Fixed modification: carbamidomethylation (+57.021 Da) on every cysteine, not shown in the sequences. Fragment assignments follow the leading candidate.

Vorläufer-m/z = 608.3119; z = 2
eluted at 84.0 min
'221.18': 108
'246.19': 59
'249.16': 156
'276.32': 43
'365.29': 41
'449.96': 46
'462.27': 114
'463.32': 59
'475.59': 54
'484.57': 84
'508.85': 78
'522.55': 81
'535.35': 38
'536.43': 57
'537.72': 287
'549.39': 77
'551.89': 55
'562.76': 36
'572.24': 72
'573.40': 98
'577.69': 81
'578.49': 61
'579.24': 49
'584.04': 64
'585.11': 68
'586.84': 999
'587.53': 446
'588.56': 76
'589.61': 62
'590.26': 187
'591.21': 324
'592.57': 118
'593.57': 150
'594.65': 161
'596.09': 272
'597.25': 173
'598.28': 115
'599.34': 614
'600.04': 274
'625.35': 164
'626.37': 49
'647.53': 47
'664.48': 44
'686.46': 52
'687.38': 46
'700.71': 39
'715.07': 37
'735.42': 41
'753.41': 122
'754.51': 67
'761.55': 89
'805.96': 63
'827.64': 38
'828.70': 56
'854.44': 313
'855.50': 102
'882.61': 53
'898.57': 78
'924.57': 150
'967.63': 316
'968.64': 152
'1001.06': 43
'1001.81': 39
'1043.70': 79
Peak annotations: 276.32 y2 +TR, 462.27 y3 +W, 625.35 y4 +Y, 753.41 y5 +Q, 854.44 y6 +T, 967.63 y7 +L, 484.57 y7 2+, 249.16 b2 +TF, 463.32 b4 +LT, 591.21 b5 +Q, 735.42 y5-H2O, 573.40 b5-H2O, 221.18 a2, 599.34 parent-H2O 2+, 626.37 y4 M+1, 855.50 y6 M+1, 968.64 y7 M+1
Peptide: TFLTQYWTR
Certainty: very high, 99%
Protein's organism: Saccharomyces cerevisiae
Neutral mass: 1214.609 Da
Order not fixed by the main ion series: T1-F2, T8-R9

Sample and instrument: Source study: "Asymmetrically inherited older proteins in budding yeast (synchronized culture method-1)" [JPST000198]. The sample was prepared from Saccharomyces cerevisiae. The sample: material: mother cells; treatment: alpha-factor synchronization; time: one cell cycle after G1 release; fraction: fraction 21. The enzyme used for digestion was trypsin. Source instrument: LTQ Orbitrap. Fragments were measured at unit resolution, so match them within 0.5 m/z.